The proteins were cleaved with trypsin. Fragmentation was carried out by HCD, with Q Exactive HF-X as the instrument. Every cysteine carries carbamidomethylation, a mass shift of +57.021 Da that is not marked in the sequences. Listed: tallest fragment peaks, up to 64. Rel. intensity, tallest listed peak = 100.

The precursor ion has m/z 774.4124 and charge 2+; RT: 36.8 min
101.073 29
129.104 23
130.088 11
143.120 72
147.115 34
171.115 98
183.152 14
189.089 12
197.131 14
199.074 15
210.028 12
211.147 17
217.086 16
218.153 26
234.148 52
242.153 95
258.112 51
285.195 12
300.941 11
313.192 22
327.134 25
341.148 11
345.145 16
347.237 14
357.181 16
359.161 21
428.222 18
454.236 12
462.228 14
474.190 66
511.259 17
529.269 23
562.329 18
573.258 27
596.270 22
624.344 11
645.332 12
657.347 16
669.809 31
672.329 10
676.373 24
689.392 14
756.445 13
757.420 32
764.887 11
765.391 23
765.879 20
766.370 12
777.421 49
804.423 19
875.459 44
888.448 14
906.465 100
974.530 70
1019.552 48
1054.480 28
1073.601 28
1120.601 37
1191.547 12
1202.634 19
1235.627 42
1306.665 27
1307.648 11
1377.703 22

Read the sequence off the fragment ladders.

Precursor neutral mass is 1546.810 Da (m/z 774.4124, charge state 2+).

y ions, from the C-terminus, starting at water plus a proton (19.018):
y1 147.115: +128.097 = K
y2 234.148: +87.033 = S
y3 347.237: +113.089 = L/I
y? 562.329: +215.092 = a gap, perhaps N + T, or Q + S
y? 676.373: +114.044 = N
y? 777.421: +101.048 = T
y? 906.465: +129.044 = E
y? 1019.552: +113.087 = L/I
y? 1120.601: +101.049 = T
y? 1235.627: +115.026 = D
y? 1306.665: +71.038 = A
y? 1377.703: +71.038 = A
From the end of the y ladder to the whole peptide (MH+): 170.11 = a gap, perhaps A + V, or G + L/I

Starting from a proton (1.007), the b series reads from the N-terminus:
b2 171.115: +170.108 = a gap, perhaps A + V, or G + L/I
b3 242.153: +71.038 = A
b4 313.192: +71.039 = A
b5 428.222: +115.030 = D
b6 529.269: +101.047 = T

So far the sequence reads [170.108]AADTLETN[215.092]LSK, with masses in place of the unread parts. Any L could be I.

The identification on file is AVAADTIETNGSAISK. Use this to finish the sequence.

The gap of 170.108 is AV, calculated 170.106.
The gap of 215.092 is GSA, calculated 215.091.
Whole peptide: calculated 1546.784 Da, measured 1546.810.

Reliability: almost certain, 99%
Annotation:
- 147.115: y1 +K
- 234.148: y2 +S
- 347.237: y3 +I
- 562.329: y6 +GSA
- 676.373: y7 +N
- 777.421: y8 +T
- 906.465: y9 +E
- 1019.552: y10 +I
- 1120.601: y11 +T
- 1235.627: y12 +D
- 1306.665: y13 +A
- 1377.703: y14 +A
- 171.115: b2 +AV
- 242.153: b3 +A
- 313.192: b4 +A
- 428.222: b5 +D
- 529.269: b6 +T
- 129.104: y1-H2O
- 130.088: y1-NH3
- 888.448: y9-H2O
- 511.259: b6-H2O
- 624.344: b7-H2O
- 143.120: a2
- 285.195: a4
- 189.089: internal DT-CO
- 199.074: internal DT-H2O
- 217.086: internal DT
- 258.112: internal AAD
- 327.134: internal ETN-H2O
- 345.145: internal ETN
- 357.181: internal VAAD
- 359.161: internal AADT